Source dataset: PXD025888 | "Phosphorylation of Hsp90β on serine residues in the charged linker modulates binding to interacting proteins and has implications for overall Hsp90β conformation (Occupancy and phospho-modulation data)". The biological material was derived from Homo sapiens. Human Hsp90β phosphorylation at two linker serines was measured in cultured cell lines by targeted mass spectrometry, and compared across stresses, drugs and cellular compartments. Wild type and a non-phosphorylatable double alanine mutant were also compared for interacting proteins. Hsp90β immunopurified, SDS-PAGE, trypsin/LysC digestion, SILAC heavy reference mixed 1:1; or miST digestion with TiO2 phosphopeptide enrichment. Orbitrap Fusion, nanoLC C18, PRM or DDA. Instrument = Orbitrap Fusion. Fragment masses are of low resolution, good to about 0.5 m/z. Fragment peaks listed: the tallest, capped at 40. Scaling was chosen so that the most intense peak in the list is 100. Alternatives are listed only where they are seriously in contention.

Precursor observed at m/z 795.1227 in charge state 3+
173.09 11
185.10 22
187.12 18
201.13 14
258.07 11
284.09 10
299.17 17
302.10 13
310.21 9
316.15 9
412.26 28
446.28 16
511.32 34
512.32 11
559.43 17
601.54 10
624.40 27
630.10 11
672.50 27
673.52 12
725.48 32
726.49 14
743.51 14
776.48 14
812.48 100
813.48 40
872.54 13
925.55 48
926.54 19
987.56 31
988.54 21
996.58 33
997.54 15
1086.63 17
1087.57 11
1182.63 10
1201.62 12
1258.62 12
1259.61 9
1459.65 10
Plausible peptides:
1. K[Label:13C(6)15N(2)]PLVIIAEDVDGEALSTLVLNR[Label:13C(6)15N(4)]	99%
Calculated monoisotopic mass: 2382.3489 Da | Mass error: -1.1 ppm | Backbone bonds with an ion: 18 of 21 | Protein: 60 kDa heat shock protein, mitochondrial (HSPD1, P10809) | Species: Homo sapiens | Precursor neutral mass: 2382.346 Da
Explained peaks: 185.10 y(1); 299.17 y(2); 412.26 y(3); 511.32 y(4); 624.40 y(5); 725.48 y(6); 812.48 y(7); 925.55 y(8); 996.58 y(9); 1182.63 y(11); 446.28 b(4); 559.43 b(5); 672.50 b(6); 743.51 b(7); 872.54 b(8); 987.56 b(9); 1086.63 b(10); 1201.62 b(11); 601.54 b(11)^2; 1258.62 b(12); 630.10 b(12)^2; 512.32 y(4) isotope; 673.52 b(6) isotope; 813.48 y(7) isotope; 926.54 y(8) isotope; 988.54 b(9) isotope; 997.54 y(9) isotope; 1087.57 b(10) isotope; 1259.61 b(12) isotope